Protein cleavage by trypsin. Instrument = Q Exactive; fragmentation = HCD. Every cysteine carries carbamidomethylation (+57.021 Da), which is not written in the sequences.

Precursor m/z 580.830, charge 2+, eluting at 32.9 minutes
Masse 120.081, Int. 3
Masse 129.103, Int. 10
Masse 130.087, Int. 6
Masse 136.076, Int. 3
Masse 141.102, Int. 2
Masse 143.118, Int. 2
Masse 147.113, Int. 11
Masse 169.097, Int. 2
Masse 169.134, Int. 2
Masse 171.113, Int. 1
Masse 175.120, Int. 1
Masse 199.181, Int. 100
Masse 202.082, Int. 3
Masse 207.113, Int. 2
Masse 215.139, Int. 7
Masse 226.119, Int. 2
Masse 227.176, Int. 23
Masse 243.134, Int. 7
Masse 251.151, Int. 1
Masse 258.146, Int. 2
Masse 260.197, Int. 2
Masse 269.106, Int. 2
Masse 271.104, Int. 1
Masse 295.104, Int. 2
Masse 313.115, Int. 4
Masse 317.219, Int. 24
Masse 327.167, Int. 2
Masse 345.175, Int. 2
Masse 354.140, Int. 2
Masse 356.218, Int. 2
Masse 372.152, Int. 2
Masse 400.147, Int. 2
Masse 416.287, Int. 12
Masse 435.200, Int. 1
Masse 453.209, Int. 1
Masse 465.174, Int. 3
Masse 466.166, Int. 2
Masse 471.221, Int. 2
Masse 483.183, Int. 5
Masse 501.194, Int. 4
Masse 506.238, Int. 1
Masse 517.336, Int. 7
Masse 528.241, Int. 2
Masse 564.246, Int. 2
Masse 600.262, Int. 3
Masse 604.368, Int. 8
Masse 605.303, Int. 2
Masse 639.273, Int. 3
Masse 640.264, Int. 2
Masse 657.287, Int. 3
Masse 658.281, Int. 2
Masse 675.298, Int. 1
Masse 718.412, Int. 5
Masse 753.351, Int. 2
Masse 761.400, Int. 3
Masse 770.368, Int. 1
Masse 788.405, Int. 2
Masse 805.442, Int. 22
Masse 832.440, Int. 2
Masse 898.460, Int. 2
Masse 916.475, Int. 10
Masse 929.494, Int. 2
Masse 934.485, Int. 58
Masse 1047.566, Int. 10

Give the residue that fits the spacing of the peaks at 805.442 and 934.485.
The distance between the peaks is 129.043, which fits the residue mass of glutamate (E), 129.043.

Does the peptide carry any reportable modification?
No reportable modification.

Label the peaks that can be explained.
ion	m/z
y1 +K	147.113
y2 +I	260.197
y3 +G	317.219
y4 +V	416.287
y5 +T	517.336
y6 +S	604.368
y7 +N	718.412
y8 +S	805.442
y9 +E	934.485
y10 +I	1047.566
b2 +II	227.176
b3 +E	356.218
y1-H2O	129.103
y1-NH3	130.087
y9-H2O	916.475
a2	199.181
internal GI-CO	143.118
internal GI	171.113
internal SN	202.082
internal IE-CO	215.139
internal IE	243.134
internal TVG	258.146
internal STVG	345.175

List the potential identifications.
IIESNSTVGIK
Confidence in the match: high